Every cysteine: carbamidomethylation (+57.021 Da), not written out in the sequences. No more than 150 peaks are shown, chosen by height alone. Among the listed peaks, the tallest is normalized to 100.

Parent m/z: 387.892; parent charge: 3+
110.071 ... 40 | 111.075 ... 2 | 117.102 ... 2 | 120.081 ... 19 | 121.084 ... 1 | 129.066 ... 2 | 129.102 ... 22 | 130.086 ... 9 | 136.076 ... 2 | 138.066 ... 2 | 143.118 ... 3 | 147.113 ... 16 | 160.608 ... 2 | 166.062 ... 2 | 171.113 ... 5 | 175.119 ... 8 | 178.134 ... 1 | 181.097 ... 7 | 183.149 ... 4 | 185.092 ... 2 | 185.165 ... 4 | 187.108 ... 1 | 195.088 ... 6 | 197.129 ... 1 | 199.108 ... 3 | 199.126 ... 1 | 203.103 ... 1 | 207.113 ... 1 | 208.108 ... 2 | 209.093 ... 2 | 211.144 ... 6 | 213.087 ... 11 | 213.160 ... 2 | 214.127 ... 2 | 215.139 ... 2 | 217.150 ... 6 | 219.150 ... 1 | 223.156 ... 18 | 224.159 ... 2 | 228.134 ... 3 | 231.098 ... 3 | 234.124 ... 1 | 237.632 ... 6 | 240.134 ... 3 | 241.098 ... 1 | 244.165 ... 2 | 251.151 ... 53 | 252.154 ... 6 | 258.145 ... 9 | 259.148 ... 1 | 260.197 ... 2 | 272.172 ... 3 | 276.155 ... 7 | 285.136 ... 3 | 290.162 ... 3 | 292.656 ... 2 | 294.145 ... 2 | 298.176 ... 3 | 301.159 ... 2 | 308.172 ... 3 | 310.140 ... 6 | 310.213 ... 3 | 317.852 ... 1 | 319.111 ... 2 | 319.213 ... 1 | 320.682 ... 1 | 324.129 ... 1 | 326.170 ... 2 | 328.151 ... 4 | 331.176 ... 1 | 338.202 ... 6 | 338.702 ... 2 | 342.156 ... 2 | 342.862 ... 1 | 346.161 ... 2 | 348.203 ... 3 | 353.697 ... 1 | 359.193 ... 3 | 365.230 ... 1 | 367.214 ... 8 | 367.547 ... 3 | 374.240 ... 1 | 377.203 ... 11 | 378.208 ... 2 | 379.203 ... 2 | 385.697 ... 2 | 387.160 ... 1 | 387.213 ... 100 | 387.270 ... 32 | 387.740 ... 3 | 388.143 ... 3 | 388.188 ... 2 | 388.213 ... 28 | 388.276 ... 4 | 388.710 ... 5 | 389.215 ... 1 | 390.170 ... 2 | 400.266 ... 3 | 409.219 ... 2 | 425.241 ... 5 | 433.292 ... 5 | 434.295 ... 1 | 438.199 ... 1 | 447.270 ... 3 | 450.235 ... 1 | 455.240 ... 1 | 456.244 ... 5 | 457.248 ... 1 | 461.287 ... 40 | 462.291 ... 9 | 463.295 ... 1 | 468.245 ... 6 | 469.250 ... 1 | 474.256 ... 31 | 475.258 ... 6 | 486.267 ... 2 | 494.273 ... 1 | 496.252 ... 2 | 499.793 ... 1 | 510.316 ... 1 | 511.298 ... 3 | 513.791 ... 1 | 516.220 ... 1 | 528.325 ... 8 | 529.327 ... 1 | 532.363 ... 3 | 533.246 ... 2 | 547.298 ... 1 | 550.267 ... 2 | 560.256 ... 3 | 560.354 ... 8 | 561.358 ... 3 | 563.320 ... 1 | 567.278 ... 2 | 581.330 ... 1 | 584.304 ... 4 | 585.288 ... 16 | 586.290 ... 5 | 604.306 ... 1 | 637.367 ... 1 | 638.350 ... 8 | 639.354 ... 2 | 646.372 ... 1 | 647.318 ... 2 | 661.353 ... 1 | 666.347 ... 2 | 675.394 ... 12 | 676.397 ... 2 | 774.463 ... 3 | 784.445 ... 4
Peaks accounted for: y1 +K at 147.11; y2 +E at 276.16; y3 +T at 377.20; y4 +P at 474.26; y4^2 at 237.63; b2 +HL at 251.15; b3 +P at 348.20; b4 +I at 461.29; b5 +V at 560.35; y1-H2O at 129.10; y1-NH3 at 130.09; y2-H2O at 258.15; y3-H2O at 359.19; y4-H2O at 456.24; y5-H2O at 584.30; y5-NH3 at 585.29; y5-H2O^2 at 292.66; a2 at 223.16; a4 at 433.29; a5 at 532.36; internal PT-CO at 171.11; internal PT-H2O at 181.10; internal LP-CO at 183.15; internal IV-CO at 185.17; internal PT at 199.11; internal TE-CO at 203.10; internal LP at 211.14; internal TE-H2O at 213.09; internal IV at 213.16; internal VQ at 228.13; internal TE at 231.10; internal PTE-H2O at 310.14; internal PIV at 310.21; internal PTE at 328.15; immonium H at 110.07; immonium H isotope at 111.08; a2 isotope at 224.16; b2 isotope at 252.15; y2-H2O isotope at 259.15; y3 isotope at 378.21; a4 isotope at 434.30; y4-H2O isotope at 457.25; b4 isotope at 462.29; b4 2nd isotope at 463.30; y4 isotope at 475.26; b5 isotope at 561.36; y5-NH3 isotope at 586.29
Call: HLPIVQPTEK - very high
Molecular formula: C53H88N14O15
Calculated mass: 1160.6554 Da
Intensity explained: 50%
Cleavages seen: 8 of 9
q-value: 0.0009
Taxon: Dehalobacter restrictus
Observed mass: 1160.654 Da

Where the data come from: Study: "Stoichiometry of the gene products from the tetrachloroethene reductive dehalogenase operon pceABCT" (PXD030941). Organism of origin: Dehalobacter restrictus. The protease used was trypsin. The instrument in this experiment was Orbitrap Exploris 480; ions were fragmented by HCD.